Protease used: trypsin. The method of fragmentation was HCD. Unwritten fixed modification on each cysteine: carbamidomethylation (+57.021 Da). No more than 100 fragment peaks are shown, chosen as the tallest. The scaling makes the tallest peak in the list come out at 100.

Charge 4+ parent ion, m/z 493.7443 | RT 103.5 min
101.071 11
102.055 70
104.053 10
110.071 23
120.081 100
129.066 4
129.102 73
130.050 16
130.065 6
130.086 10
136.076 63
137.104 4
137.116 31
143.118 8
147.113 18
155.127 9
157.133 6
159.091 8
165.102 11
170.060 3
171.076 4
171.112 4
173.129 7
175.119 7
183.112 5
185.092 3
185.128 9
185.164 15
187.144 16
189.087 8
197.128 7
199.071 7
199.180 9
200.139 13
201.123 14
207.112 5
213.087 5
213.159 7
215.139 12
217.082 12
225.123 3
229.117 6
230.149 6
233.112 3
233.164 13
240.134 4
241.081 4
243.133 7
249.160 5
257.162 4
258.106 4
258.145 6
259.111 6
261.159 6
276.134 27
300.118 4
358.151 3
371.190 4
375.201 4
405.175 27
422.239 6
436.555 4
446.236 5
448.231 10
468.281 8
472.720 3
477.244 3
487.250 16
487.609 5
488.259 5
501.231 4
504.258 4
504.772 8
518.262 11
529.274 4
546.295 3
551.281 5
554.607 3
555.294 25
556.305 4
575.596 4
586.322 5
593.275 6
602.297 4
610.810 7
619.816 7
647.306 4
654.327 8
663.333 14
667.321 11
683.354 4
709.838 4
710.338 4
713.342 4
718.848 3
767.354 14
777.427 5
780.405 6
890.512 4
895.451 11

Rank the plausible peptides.
* FQELESETLKSEEFQK, probability 99%

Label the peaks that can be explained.
- 120.08: immonium F
- 129.10: y1-H2O
- 102.06: immonium E
- 276.13: b2
- 405.18: b3
- 555.29: y9(2+)
- 147.11: y1
- 663.33: y11(2+)
- 767.35: y6
- 101.07: immonium Q
- 895.45: y7
- 518.26: b4
- 130.09: y1-NH3
- 448.23: y7(2+)
- 504.77: y8(2+)
- 654.33: y11-H2O(2+)
- 610.81: y10-H2O(2+)
- 619.82: y10(2+)
- 422.24: y3
- 259.11: b2-NH3
- 258.15: y2-NH3
- 551.28: y4
- 257.16: y2-H2O
- 371.19: QEL internal
- 501.23: b4-NH3
- 647.31: b5
- 546.30: y9-H2O(2+)
- 718.85: y12-H2O(2+)

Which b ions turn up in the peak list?
b2, b3, b4 and b5.

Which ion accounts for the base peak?
At m/z 120.081 the ion is immonium F, which denotes the immonium ion of phenylalanine.

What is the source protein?
Prostatic acid phosphatase (ACP3, P15309), residues 164 to 179.

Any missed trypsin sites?
1, C-terminal to K10.